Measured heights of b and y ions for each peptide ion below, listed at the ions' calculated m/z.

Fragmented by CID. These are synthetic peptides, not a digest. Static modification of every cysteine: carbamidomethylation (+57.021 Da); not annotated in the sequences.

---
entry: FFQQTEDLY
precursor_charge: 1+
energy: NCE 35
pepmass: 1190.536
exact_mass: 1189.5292
mass_to_charge: [410.192, 423.203, 539.235, 551.261, 640.282, 652.309, 768.341, 781.352, 896.378, 896.400, 1009.463, 1043.468]
height: [1, 3, 1, 6, 1, 6, 4, 9, 27, 27, 100, 1]
label: ["y3", "b3", "y4", "b4", "y5", "b5", "y6", "b6", "b7", "y7", "b8", "y8"]

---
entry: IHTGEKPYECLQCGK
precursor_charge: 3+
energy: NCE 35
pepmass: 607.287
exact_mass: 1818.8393
mass_to_charge: [204.134, 205.113, 251.150, 303.157, 352.198, 364.165, 382.208, 383.173, 409.219, 447.694, 463.740, 492.223, 528.261, 529.226, 538.262, 577.752, 605.308, 608.277, 641.800, 666.357, 706.321, 728.848, 734.832, 763.410, 765.338, 785.355, 808.863, 837.374, 853.885, 894.381, 926.473, 1055.516, 1057.444, 1154.497, 1215.546, 1282.592, 1456.689]
height: [1, 1, 21, 1, 3, 3, 1, 2, 1, 1, 1, 4, 3, 1, 1, 5, 1, 1, 3, 1, 1, 2, 27, 1, 5, 100, 1, 3, 1, 3, 1, 1, 1, 4, 1, 1, 1]
label: ["y2", "b4²⁺", "b2", "y5²⁺", "b3", "y3", "b7²⁺", "y6²⁺", "b4", "y7²⁺", "b8²⁺", "y4", "b9²⁺", "y8²⁺", "b5", "y9²⁺", "y5", "b10²⁺", "y10²⁺", "b6", "y11²⁺", "b12²⁺", "y12²⁺", "b7", "y6", "y13²⁺", "b13²⁺", "b14²⁺", "y14²⁺", "y7", "b8", "b9", "y8", "y9", "b10", "y10", "b12"]

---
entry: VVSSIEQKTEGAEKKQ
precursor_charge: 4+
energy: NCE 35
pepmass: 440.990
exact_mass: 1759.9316
mass_to_charge: [138.089, 147.076, 199.144, 202.137, 220.794, 275.171, 286.176, 302.177, 330.687, 340.189, 373.208, 382.875, 395.209, 403.266, 425.889, 445.733, 463.584, 486.772, 492.595, 496.263, 509.780, 521.606, 532.309, 538.961, 551.293, 554.628, 573.809, 579.804, 603.346, 615.322, 615.335, 638.331, 660.367, 679.844, 694.873, 738.389, 743.393, 781.905, 789.410, 890.458, 1101.579]
height: [1, 1, 4, 1, 1, 1, 1, 1, 1, 1, 1, 1, 1, 1, 1, 1, 1, 1, 1, 1, 1, 100, 1, 1, 1, 9, 1, 1, 1, 1, 1, 1, 1, 1, 1, 1, 1, 1, 1, 1, 1]
label: ["y2²⁺", "y1", "b2", "y3²⁺", "y6³⁺", "y2", "b3", "y5²⁺", "y6²⁺", "y9³⁺", "b4", "y10³⁺", "y7²⁺", "y3", "y11³⁺", "y8²⁺", "y12³⁺", "b9²⁺", "y13³⁺", "b14³⁺", "y9²⁺", "y14³⁺", "y4", "b15³⁺", "b10²⁺", "y15³⁺", "y10²⁺", "b11²⁺", "y5", "b12²⁺", "b6", "y11²⁺", "y6", "b13²⁺", "y12²⁺", "y13²⁺", "b7", "y14²⁺", "y7", "y8", "b10"]

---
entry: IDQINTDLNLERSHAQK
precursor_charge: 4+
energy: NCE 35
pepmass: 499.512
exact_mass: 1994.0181
mass_to_charge: [147.113, 190.771, 229.118, 242.137, 242.805, 275.171, 285.653, 346.208, 357.177, 361.528, 363.704, 399.223, 428.225, 437.565, 470.261, 471.248, 483.267, 484.767, 509.262, 541.789, 546.957, 570.299, 574.292, 584.304, 598.331, 616.978, 627.985, 655.844, 685.352, 706.368, 713.370, 726.401, 763.390, 800.378, 819.932, 825.416, 913.463, 941.474, 968.527, 1027.505, 1082.570, 1140.589]
height: [1, 1, 11, 3, 2, 1, 1, 2, 12, 3, 3, 12, 14, 3, 14, 26, 19, 25, 7, 31, 18, 7, 5, 100, 31, 15, 56, 14, 11, 19, 4, 1, 17, 7, 10, 1, 1, 1, 1, 1, 1, 1]
label: ["y1", "y5³⁺", "b2", "y4²⁺", "y6³⁺", "y2", "y5²⁺", "y3", "b3", "y9³⁺", "y6²⁺", "y10³⁺", "y7²⁺", "y11³⁺", "b4", "y12³⁺", "y4", "y8²⁺", "y13³⁺", "y9²⁺", "y14³⁺", "y5", "b15³⁺", "b5", "y10²⁺", "b16³⁺", "y16³⁺", "y11²⁺", "b6", "y12²⁺", "b12²⁺", "y6", "y13²⁺", "b7", "y14²⁺", "b14²⁺", "b8", "y16²⁺", "y8", "b9", "y9", "b10"]

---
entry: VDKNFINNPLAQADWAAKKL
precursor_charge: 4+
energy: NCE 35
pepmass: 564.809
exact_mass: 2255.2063
mass_to_charge: [172.102, 177.460, 215.103, 229.124, 230.168, 260.197, 265.687, 301.508, 302.658, 343.198, 344.194, 358.726, 359.200, 367.873, 388.292, 405.568, 416.222, 416.240, 437.919, 457.241, 459.329, 473.243, 475.933, 513.947, 515.788, 521.769, 530.366, 551.306, 551.642, 578.311, 600.665, 604.309, 607.848, 656.375, 666.346, 677.859, 681.378, 713.378, 713.396, 716.445, 717.393, 770.418, 770.891, 826.960, 831.436, 831.472, 863.931, 899.450, 900.494, 902.509, 934.968, 945.479, 957.515, 1021.563, 1030.568, 1042.532, 1101.605, 1155.616, 1226.653]
height: [1, 1, 2, 2, 1, 1, 1, 1, 1, 1, 1, 8, 8, 1, 1, 1, 5, 5, 46, 4, 4, 10, 8, 9, 7, 5, 2, 19, 19, 2, 2, 5, 13, 100, 3, 4, 20, 24, 24, 4, 7, 44, 44, 1, 4, 4, 1, 3, 1, 1, 1, 3, 1, 1, 1, 1, 1, 1, 1]
label: ["b3²⁺", "y5³⁺", "b2", "b4²⁺", "y4²⁺", "y2", "y5²⁺", "y8³⁺", "b5²⁺", "b3", "y9³⁺", "y6²⁺", "b6²⁺", "y10³⁺", "y3", "y11³⁺", "b7²⁺", "y7²⁺", "y12³⁺", "b4", "y4", "b8²⁺", "y13³⁺", "y14³⁺", "y9²⁺", "b9²⁺", "y5", "y10²⁺", "y15³⁺", "b10²⁺", "y16³⁺", "b5", "y11²⁺", "y12²⁺", "b18³⁺", "b12²⁺", "y18³⁺", "b13²⁺", "y13²⁺", "y6", "b6", "y14²⁺", "b14²⁺", "y15²⁺", "b7", "y7", "b15²⁺", "b16²⁺", "y16²⁺", "y8", "b17²⁺", "b8", "y17²⁺", "y18²⁺", "y9", "b9", "y10", "b10", "b11"]

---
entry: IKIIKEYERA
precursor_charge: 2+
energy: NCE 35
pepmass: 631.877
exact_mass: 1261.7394
mass_to_charge: [242.186, 246.156, 334.156, 355.270, 363.250, 375.199, 398.203, 468.354, 509.303, 511.287, 538.262, 575.335, 587.353, 596.449, 667.305, 725.492, 795.400, 888.555, 908.484, 1017.598, 1021.568, 1149.663]
height: [23, 5, 1, 38, 1, 7, 16, 22, 6, 49, 40, 67, 74, 79, 81, 10, 88, 3, 97, 8, 100, 1]
label: ["b2", "y2", "y5²⁺", "b3", "b6²⁺", "y3", "y6²⁺", "b4", "b8²⁺", "y8²⁺", "y4", "y9²⁺", "b9²⁺", "b5", "y5", "b6", "y6", "b7", "y7", "b8", "y8", "y9"]

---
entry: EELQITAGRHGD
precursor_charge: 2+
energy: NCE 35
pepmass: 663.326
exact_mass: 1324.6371
mass_to_charge: [191.066, 259.092, 328.125, 357.170, 372.177, 413.712, 477.741, 484.226, 500.235, 534.283, 541.248, 568.296, 596.807, 598.805, 612.285, 613.319, 713.333, 714.367, 785.404, 826.417, 842.425, 954.475, 998.527, 1067.559, 1135.585, 1192.607]
height: [1, 9, 13, 1, 6, 3, 6, 7, 14, 39, 42, 21, 23, 11, 36, 17, 100, 25, 4, 49, 1, 12, 15, 4, 1, 1]
label: ["y2", "b2", "y3", "y7²⁺", "b3", "y8²⁺", "y9²⁺", "y4", "b4", "y10²⁺", "y5", "b10²⁺", "b11²⁺", "y11²⁺", "y6", "b5", "y7", "b6", "b7", "y8", "b8", "y9", "b9", "y10", "b10", "b11"]

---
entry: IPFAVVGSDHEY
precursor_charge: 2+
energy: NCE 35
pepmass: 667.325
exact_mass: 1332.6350
mass_to_charge: [211.144, 311.124, 354.135, 358.213, 429.250, 448.183, 453.204, 512.267, 528.318, 562.256, 563.210, 576.788, 610.783, 627.386, 650.242, 684.408, 707.263, 771.440, 806.332, 886.467, 905.400, 976.437, 1023.526, 1123.505, 1152.568, 1220.558]
height: [4, 1, 1, 6, 11, 7, 1, 13, 27, 5, 20, 94, 100, 31, 14, 3, 70, 1, 66, 7, 31, 24, 11, 26, 2, 8]
label: ["b2", "y2", "y6²⁺", "b3", "b4", "y3", "y8²⁺", "b10²⁺", "b5", "y10²⁺", "y4", "b11²⁺", "y11²⁺", "b6", "y5", "b7", "y6", "b8", "y7", "b9", "y8", "y9", "b10", "y10", "b11", "y11"]

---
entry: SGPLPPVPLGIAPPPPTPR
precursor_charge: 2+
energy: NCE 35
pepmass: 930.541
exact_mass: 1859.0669
mass_to_charge: [272.172, 355.198, 373.219, 452.250, 470.272, 473.279, 549.303, 558.332, 567.325, 606.859, 648.372, 664.378, 704.919, 745.424, 753.446, 761.430, 809.988, 832.468, 858.508, 858.514, 887.025, 915.530, 945.552, 1002.573, 1028.614, 1099.651, 1115.657, 1196.704, 1212.710, 1293.757, 1311.778, 1390.809, 1408.831, 1487.862, 1505.884, 1588.910, 1618.968, 1685.963]
height: [1, 1, 1, 1, 1, 1, 1, 1, 1, 1, 12, 3, 1, 2, 100, 20, 1, 6, 6, 6, 1, 1, 1, 2, 4, 12, 1, 2, 22, 1, 1, 1, 4, 1, 12, 1, 1, 1]
label: ["y2", "b4", "y3", "b5", "y4", "y9²⁺", "b6", "y11²⁺", "y5", "y12²⁺", "b7", "y6", "y14²⁺", "b8", "y15²⁺", "y7", "y16²⁺", "y8", "b9", "y17²⁺", "y18²⁺", "b10", "y9", "y10", "b11", "b12", "y11", "b13", "y12", "b14", "y13", "b15", "y14", "b16", "y15", "b17", "y16", "b18"]

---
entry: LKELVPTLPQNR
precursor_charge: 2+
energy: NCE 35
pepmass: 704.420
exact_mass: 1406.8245
mass_to_charge: [242.186, 289.162, 371.229, 391.245, 413.233, 417.220, 447.787, 484.313, 496.313, 514.273, 519.309, 560.342, 583.381, 617.364, 627.357, 647.878, 680.434, 728.405, 781.482, 825.458, 894.566, 924.526, 991.619, 1037.610, 1119.677, 1166.653, 1233.720]
height: [2, 1, 4, 1, 1, 1, 1, 3, 1, 9, 1, 1, 45, 1, 3, 2, 1, 1, 1, 100, 6, 9, 1, 4, 1, 6, 1]
label: ["b2", "y2", "b3", "b7²⁺", "y7²⁺", "y3", "b8²⁺", "b4", "b9²⁺", "y4", "y9²⁺", "b10²⁺", "b5", "b11²⁺", "y5", "y11²⁺", "b6", "y6", "b7", "y7", "b8", "y8", "b9", "y9", "b10", "y10", "b11"]

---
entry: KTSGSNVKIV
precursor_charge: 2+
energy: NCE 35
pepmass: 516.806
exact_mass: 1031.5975
mass_to_charge: [230.150, 231.121, 231.170, 288.143, 317.182, 330.208, 337.677, 359.265, 374.203, 401.725, 402.235, 452.759, 458.267, 461.235, 572.377, 575.278, 659.409, 674.347, 716.430, 802.442, 803.462, 904.510, 915.526]
height: [3, 16, 16, 1, 1, 2, 1, 9, 26, 6, 9, 2, 100, 5, 2, 4, 4, 24, 14, 39, 25, 20, 4]
label: ["b2", "b5²⁺", "y2", "b6²⁺", "b3", "y6²⁺", "b7²⁺", "y3", "b4", "b8²⁺", "y8²⁺", "y9²⁺", "b9²⁺", "b5", "y5", "b6", "y6", "b7", "y7", "b8", "y8", "y9", "b9"]

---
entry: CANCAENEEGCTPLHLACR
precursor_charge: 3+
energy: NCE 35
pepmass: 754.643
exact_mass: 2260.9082
mass_to_charge: [232.075, 260.139, 335.150, 346.118, 385.211, 406.187, 433.737, 484.261, 506.149, 519.271, 564.276, 577.186, 592.787, 656.330, 657.308, 706.228, 721.829, 769.414, 778.851, 820.271, 843.372, 866.466, 872.330, 878.891, 928.872, 949.314, 964.390, 967.514, 1015.927, 1044.406, 1051.446, 1078.356, 1127.545, 1135.378, 1184.566, 1295.409, 1313.609, 1396.456, 1493.509, 1856.736]
height: [4, 2, 3, 9, 2, 8, 8, 6, 8, 8, 10, 9, 22, 14, 24, 10, 53, 3, 32, 3, 42, 17, 4, 60, 2, 5, 4, 5, 100, 2, 8, 3, 2, 2, 2, 1, 2, 1, 1, 1]
label: ["b2", "y4²⁺", "y2", "b3", "y6²⁺", "y3", "y7²⁺", "y8²⁺", "b4", "y4", "y9²⁺", "b5", "y10²⁺", "y5", "y11²⁺", "b6", "y12²⁺", "y6", "y13²⁺", "b7", "y14²⁺", "y7", "b15²⁺", "y15²⁺", "b16²⁺", "b8", "b17²⁺", "y8", "y17²⁺", "b18²⁺", "y18²⁺", "b9", "y9", "b10", "y10", "b11", "y11", "b12", "b13", "b16"]

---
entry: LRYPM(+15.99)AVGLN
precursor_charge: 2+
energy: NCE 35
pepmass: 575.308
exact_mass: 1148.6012
mass_to_charge: [246.145, 270.192, 303.166, 339.176, 374.694, 402.235, 424.228, 433.256, 452.739, 473.272, 509.281, 530.309, 620.307, 677.344, 717.360, 748.381, 847.449, 880.423, 904.471, 1017.555, 1036.524]
height: [2, 7, 13, 1, 1, 6, 9, 5, 9, 5, 100, 1, 1, 10, 5, 11, 62, 9, 11, 14, 1]
label: ["y2", "b2", "y3", "b5²⁺", "b6²⁺", "y4", "b7²⁺", "b3", "b8²⁺", "y5", "b9²⁺", "b4", "y6", "b5", "y7", "b6", "b7", "y8", "b8", "b9", "y9"]

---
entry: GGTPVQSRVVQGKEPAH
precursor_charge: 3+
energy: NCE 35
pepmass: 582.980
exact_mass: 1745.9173
mass_to_charge: [156.077, 216.098, 227.108, 227.114, 291.156, 313.151, 319.666, 324.167, 383.696, 392.209, 412.219, 433.230, 441.743, 453.209, 482.764, 491.277, 540.278, 555.307, 560.815, 604.331, 627.310, 638.326, 647.865, 668.360, 712.386, 717.894, 760.913, 766.384, 766.421, 783.411, 796.431, 816.944, 845.455, 865.453, 882.479, 964.521, 981.548, 1109.606, 1166.628, 1294.723]
height: [1, 3, 1, 1, 1, 1, 1, 5, 5, 1, 1, 7, 2, 3, 14, 4, 4, 6, 6, 15, 1, 12, 2, 16, 6, 18, 1, 100, 100, 1, 24, 2, 1, 3, 2, 1, 2, 2, 1, 1]
label: ["y1", "b3", "y4²⁺", "y2", "y5²⁺", "b4", "y6²⁺", "y3", "y7²⁺", "b8²⁺", "b5", "y8²⁺", "b9²⁺", "y4", "y9²⁺", "b10²⁺", "b6", "b11²⁺", "y10²⁺", "y11²⁺", "b7", "y6", "b13²⁺", "y12²⁺", "b14²⁺", "y13²⁺", "b15²⁺", "y7", "y14²⁺", "b8", "b16²⁺", "y15²⁺", "y16²⁺", "y8", "b9", "y9", "b10", "b11", "b12", "b13"]